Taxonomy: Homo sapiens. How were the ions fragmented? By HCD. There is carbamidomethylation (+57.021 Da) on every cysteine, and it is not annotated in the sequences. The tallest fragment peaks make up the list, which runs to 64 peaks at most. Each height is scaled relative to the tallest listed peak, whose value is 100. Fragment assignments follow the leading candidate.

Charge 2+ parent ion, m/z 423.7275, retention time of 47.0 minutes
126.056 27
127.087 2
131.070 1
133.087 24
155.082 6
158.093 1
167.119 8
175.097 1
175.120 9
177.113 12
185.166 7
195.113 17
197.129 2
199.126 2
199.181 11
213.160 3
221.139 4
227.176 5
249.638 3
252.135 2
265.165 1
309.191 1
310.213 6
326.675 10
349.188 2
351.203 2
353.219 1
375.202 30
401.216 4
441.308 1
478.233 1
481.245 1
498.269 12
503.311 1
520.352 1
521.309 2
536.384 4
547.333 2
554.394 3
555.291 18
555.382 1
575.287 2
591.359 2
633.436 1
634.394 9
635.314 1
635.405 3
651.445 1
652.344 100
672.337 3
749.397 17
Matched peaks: 175.120 -> y1, 401.216 -> y3, 498.269 -> y4, 249.638 -> y4(2+), 555.291 -> y5, 652.344 -> y6, 326.675 -> y6(2+), 749.397 -> y7, 375.202 -> y7(2+), 195.113 -> b2, 349.188 -> b4, 672.337 -> b7, 158.093 -> y1-NH3, 481.245 -> y4-NH3, 635.314 -> y6-NH3, 167.119 -> a2, 127.087 -> internal PG-CO, 155.082 -> internal PG, 252.135 -> internal PPG, 478.233 -> internal PGPPE, 575.287 -> internal PPGPPE
Candidate: PPPGPPER [0.99]
Modifications: none | Formula: C38H59N11O11 | Error: +1.1 ppm | Intensity explained: 63% | Bonds covered: 6 of 7 | Taxon: Homo sapiens | Observed mass: 845.440 Da